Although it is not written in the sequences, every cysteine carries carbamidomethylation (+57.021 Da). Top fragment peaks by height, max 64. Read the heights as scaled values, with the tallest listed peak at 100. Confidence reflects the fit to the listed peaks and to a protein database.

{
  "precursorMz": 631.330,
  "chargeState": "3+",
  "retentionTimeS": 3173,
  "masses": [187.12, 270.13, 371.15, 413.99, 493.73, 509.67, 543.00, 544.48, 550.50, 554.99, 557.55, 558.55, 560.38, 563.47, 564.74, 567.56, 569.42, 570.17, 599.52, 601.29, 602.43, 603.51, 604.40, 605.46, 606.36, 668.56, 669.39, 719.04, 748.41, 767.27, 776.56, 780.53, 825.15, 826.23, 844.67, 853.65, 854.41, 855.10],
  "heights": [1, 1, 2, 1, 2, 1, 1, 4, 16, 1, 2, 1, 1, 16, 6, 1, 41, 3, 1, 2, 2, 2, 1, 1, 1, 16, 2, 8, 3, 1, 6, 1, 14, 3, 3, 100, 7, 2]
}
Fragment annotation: 853.65 = y16++ | 569.42 = y16+++ | 563.47 = y10++ | 668.56 = y12++ | 550.50 = y15+++ | 825.15 = y15++ | 719.04 = y13++ | 776.56 = y14++ | 844.67 = y16-H2O++
Leading candidate: SVGPDTPISVIHEINADK
Chance of being right: 99%
PTMs: none
Calculated mass: 1890.9687 Da
Intensity explained: 79%
Bond coverage: 6 of 17
Protein: Inosine-5'-monophosphate dehydrogenase (TCDM_09871, V5BDG8)
Protein positions: 116-133
Protein's organism: Trypanosoma cruzi
Observed mass: 1890.968 Da
Order taken from the database: S1-V2, P7-I8, S9-K18

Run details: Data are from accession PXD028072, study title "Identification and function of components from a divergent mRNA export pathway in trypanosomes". The sample was obtained from Trypanosoma cruzi Dm28c. Conditions of this sample: strain: Dm28c; genotype: wild type. Proteolytic enzyme: trypsin. Instrument | LTQ Orbitrap XL ETD. Expect fragment mass errors of up to 0.5 m/z.